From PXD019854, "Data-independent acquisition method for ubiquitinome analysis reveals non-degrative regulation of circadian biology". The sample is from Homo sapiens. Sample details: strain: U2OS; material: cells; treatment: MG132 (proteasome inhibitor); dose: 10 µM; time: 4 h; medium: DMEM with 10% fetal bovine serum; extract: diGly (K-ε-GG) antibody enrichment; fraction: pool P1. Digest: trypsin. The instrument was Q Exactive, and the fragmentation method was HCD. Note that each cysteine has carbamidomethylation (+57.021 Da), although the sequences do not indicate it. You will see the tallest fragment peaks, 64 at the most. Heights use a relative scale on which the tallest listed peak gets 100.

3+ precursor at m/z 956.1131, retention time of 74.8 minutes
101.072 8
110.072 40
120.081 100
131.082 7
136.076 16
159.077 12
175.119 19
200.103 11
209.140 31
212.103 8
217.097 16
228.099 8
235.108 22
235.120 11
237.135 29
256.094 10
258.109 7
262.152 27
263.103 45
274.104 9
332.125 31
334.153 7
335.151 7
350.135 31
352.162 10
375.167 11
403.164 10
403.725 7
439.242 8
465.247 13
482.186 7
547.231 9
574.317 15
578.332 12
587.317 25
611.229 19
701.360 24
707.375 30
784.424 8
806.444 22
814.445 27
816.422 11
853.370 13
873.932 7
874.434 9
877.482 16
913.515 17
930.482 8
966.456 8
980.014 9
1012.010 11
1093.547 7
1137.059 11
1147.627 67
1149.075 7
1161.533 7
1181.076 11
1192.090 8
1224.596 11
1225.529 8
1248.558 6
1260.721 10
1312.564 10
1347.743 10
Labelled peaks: 120.081 (immonium F) | 110.072 (immonium H) | 209.140 (a(2)) | 707.375 (b(6)) | 237.135 (b(2)) | 806.444 (b(7)) | 611.229 (y(4)) | 175.119 (y(1)) | 877.482 (b(8)) | 465.247 (b(4)) | 853.370 (y(5)) | 578.332 (b(5)) | 352.162 (b(3)) | 256.094 (int(TDG-H2O)) | 1312.564 (y(10)) | 274.104 (int(TDG)) | 547.231 (y(4)-CH4SO) | 101.072 (immonium Q) | 1225.529 (y(9)) | 439.242 (b(8)++) | 966.456 (y(6)) | 1161.533 (y(9)-CH4SO) | 403.725 (b(7)++) | 482.186 (y(3)) | 334.153 (b(3)-H2O) | 335.151 (y(2))
Top hit: HVDLLEVAQETDGFSGSDLK(gg)EM(ox)CR (90%)
Modifications: a diglycine remnant of ubiquitin on K20 and oxidation on M22 | Molecular formula: C118H188N34O45S2 | Calculated monoisotopic mass: 2865.2909 Da | Precursor mass error: +9.3 ppm | Cleavages seen: 15 of 23 | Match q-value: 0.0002 | Protein: Outer mitochondrial transmembrane helix translocase (ATAD1, Q8NBU5) | Location: 281-304 | Taxon: Homo sapiens | Residues whose order the peaks leave open: H1-V2, Q9-F14, G16-D18